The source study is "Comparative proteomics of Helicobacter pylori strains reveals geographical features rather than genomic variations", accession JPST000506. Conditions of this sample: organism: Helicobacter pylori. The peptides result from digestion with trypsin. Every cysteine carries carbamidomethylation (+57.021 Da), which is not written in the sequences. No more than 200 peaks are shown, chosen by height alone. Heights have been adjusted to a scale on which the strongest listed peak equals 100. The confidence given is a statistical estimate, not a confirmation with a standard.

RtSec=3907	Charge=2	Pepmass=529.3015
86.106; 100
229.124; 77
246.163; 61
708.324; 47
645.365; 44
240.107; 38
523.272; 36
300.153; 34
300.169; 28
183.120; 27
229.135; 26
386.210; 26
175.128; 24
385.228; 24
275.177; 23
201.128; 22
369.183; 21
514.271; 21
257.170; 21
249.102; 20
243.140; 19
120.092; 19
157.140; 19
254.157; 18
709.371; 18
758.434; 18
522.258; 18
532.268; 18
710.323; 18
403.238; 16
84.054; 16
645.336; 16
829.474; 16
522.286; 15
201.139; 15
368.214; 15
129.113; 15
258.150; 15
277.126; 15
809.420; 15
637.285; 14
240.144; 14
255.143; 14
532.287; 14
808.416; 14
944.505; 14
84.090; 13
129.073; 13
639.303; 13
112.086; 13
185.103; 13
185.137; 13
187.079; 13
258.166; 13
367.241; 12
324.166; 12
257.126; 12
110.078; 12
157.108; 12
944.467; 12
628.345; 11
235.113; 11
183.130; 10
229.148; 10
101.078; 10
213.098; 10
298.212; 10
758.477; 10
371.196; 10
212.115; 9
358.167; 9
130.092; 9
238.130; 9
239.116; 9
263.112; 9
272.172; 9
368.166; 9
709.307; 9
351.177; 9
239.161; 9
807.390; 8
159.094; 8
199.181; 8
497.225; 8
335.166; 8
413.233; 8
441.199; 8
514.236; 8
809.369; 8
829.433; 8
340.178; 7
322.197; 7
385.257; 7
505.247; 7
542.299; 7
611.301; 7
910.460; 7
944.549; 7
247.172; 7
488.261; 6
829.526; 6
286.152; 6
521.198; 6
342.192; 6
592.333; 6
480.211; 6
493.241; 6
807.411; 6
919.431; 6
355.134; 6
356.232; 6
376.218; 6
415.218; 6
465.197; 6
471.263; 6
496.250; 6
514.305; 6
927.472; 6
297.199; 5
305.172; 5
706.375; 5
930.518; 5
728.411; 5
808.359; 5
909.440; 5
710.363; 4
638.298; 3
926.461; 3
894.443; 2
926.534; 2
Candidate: IDALLEQQK - fairly confident
Mods: none | Theoretical neutral mass: 1056.5815 Da | Precursor mass error: +6.5 ppm | Matched intensity: 13% | Observed mass: 1056.588 Da | Order taken from the database: Q7-K9
Fragment ions:
mz,ion
645.365,y5
300.153,b3
386.210,y3-NH3
514.271,y4-H2O
758.434,y6
532.268,y4
403.238,y3
829.474,y7
258.150,y2-NH3
944.505,y8
413.233,b4
927.472,y8-NH3
894.443,b8-NH3